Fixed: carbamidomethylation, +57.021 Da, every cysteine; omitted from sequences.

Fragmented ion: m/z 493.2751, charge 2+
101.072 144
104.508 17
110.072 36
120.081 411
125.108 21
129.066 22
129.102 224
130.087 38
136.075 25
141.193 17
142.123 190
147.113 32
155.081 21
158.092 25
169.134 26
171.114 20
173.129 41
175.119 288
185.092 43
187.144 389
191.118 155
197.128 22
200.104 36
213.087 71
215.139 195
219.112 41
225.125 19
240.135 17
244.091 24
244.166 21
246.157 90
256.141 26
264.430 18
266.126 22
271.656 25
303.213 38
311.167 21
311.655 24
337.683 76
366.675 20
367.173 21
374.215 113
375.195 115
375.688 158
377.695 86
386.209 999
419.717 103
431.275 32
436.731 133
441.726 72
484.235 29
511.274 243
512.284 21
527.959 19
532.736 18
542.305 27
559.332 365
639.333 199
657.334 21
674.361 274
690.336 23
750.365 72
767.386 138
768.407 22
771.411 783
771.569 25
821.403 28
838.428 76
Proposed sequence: ITPDQQKR
Confidence in the match: 99%
Could also be: none in contention
Elemental formula: C41H72N14O14 | Theoretical neutral mass: 984.5352 Da | Share of listed intensity explained: 56% | Backbone bonds with an ion: 7 of 7 | Organism: Homo sapiens | Precursor neutral mass: 984.536 Da | Residues whose order the peaks leave open: none
Labelled peaks: 175.119 = y1; 303.213 = y2; 431.275 = y3; 559.332 = y4; 674.361 = y5; 337.683 = y5^2; 771.411 = y6; 386.209 = y6^2; 436.731 = y7^2; 215.139 = b2; 158.092 = y1-NH3; 542.305 = y4-NH3; 271.656 = y4-NH3^2; 657.334 = y5-NH3; 377.695 = y6-NH3^2; 197.128 = b2-H2O; 187.144 = a2; 185.092 = PD-CO internal; 213.087 = PD internal; 244.091 = DQ internal; 101.072 = imm Q

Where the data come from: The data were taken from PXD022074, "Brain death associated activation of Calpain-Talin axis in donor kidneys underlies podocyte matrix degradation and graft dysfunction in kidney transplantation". This sample is of Homo sapiens origin. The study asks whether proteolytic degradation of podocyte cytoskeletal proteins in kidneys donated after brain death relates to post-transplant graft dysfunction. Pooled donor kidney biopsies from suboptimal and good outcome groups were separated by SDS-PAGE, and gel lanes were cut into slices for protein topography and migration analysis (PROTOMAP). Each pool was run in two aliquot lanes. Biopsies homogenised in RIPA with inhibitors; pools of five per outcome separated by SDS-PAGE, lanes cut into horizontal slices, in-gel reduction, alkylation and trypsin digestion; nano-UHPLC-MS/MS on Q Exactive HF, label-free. Conditions of this sample: run type: fraction series; material: kidney cortex biopsy, pooled; fraction: gel slice 19. Peptides were generated by digestion with trypsin. These spectra were measured on Q Exactive HF.